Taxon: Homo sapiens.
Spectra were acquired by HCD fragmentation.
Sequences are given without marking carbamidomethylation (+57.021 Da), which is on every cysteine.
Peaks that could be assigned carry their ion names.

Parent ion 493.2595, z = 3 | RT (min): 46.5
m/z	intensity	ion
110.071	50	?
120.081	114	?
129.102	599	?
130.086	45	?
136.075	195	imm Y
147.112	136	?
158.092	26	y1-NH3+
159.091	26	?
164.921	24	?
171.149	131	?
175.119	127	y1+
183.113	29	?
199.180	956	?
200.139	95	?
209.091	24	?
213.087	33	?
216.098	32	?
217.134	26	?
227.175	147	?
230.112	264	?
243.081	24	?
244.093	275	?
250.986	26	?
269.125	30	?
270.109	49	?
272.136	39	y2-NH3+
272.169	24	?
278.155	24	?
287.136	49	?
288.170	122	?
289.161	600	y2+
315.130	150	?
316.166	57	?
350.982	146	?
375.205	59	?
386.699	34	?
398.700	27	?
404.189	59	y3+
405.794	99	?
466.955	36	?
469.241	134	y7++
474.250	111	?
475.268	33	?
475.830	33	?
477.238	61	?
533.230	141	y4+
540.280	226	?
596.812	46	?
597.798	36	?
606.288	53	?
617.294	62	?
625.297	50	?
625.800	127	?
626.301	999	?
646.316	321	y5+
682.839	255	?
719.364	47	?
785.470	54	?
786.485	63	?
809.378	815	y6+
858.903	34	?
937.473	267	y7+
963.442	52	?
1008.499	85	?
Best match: [Acetyl]-ADKALKYLEDNR
P(correct): 0.99
PTMs: acetylation on the N-terminus | Molecular formula: C64H104N18O22 | Mass error: -0.4 ppm | Backbone bonds with an ion: 7 of 11 | Protein's organism: Homo sapiens | Precursor neutral mass: 1476.757 Da